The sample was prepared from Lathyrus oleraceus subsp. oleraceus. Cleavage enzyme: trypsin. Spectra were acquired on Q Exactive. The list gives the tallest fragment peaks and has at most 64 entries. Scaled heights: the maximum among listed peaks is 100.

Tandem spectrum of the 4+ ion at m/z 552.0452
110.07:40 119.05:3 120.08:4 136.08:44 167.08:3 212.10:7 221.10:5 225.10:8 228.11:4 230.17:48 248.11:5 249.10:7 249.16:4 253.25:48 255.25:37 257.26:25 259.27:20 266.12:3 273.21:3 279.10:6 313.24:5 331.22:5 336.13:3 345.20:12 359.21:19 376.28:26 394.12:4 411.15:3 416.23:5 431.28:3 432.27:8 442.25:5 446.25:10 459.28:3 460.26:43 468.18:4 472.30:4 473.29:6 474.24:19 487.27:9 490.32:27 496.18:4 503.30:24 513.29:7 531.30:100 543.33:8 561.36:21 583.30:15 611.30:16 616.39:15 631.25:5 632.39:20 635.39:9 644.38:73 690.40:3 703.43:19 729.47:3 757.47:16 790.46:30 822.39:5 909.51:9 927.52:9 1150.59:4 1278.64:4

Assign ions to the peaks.
y1 +K[TMT6plex] at 376.28; y2 +N at 490.32; y3 +A at 561.36; y4 +A at 632.39; y5 +A at 703.43; y6 +S at 790.46; y7 +H at 927.52; b1 +[TMT6plex]-E at 359.21; b2 +T at 460.26; b3 +A at 531.30; b4 +L at 644.38; b5 +L at 757.47; b8 +YDD at 1150.59; b9 +Q at 1278.64; y2-NH3 at 473.29; y7-H2O at 909.51; b2-H2O at 442.25; b3-H2O at 513.29; a1 at 331.22; a2 at 432.27; a3 at 503.30; a4 at 616.39; a5 at 729.47; int HS at 225.10; int QH at 266.12; int YD at 279.10; int YDD at 394.12; int DQHS at 468.18; int DDQH at 496.18; imm H at 110.07; imm Y at 136.08; cleaved tag at 230.17

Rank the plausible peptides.
[TMT6plex]-ETALLYDDQHSAAANK[TMT6plex] (high)

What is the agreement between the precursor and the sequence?
Calculation gives m/z 552.0443, hence an error of +1.7 ppm.

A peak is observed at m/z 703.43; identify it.
The peak at m/z 703.43 is assigned to y5, which represents the last 5 residues (AAANK), charge 1+.

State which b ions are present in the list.
b1, b2, b3, b4, b5, b8 and b9.

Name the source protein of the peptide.
Aminopeptidase (KIW84_051242, A0A9D4WJM1, Pisum sativum), residues 335 to 350 (other genes whose proteins hold it: 4).